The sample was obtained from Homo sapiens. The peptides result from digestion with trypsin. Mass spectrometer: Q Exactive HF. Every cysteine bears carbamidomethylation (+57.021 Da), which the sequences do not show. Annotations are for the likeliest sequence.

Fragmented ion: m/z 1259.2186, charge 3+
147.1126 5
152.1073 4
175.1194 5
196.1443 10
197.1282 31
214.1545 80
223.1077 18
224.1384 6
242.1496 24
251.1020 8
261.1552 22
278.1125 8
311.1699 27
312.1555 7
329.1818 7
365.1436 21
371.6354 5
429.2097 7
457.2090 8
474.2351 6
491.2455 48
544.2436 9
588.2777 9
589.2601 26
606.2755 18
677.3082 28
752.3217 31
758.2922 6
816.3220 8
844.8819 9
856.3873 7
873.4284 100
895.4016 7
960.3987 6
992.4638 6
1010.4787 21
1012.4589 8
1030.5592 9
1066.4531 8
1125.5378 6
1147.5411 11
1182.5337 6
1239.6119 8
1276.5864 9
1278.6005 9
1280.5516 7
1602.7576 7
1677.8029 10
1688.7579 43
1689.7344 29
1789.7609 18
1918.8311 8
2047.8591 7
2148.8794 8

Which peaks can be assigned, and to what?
[(147.1126, "y1 +K"), (261.1552, "y2 +N"), (491.2455, "y4 +TE"), (606.2755, "y5 +D"), (677.3082, "y6 +A"), (873.4284, "y8 +PV"), (1010.4787, "y9 +H"), (1147.5411, "y10 +H"), (1276.5864, "y11 +E"), (1688.7579, "y15"), (844.8819, "y15++"), (895.4016, "y16++ +T"), (1918.8311, "y17 +E"), (2047.8591, "y18 +E"), (242.1496, "b2 +QI"), (329.1818, "b3 +S"), (856.3873, "b7"), (992.4638, "y9-H2O"), (1066.4531, "y19-NH3++"), (1280.5516, "y23-NH3++"), (224.1384, "b2-H2O"), (311.1699, "b3-H2O"), (312.1555, "b3-NH3"), (474.2351, "b4-H2O"), (588.2777, "b5-H2O"), (589.2601, "b5-NH3"), (752.3217, "b6-NH3"), (214.1545, "a2"), (197.1282, "internal PV"), (223.1077, "internal SY-CO"), (251.1020, "internal SY"), (278.1125, "internal YN"), (365.1436, "internal SYN"), (429.2097, "internal QSNV")]

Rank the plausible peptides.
{"QISYNYSDLDQSNVTEETPEGEEHHPVADTENK": "firm, 99%"}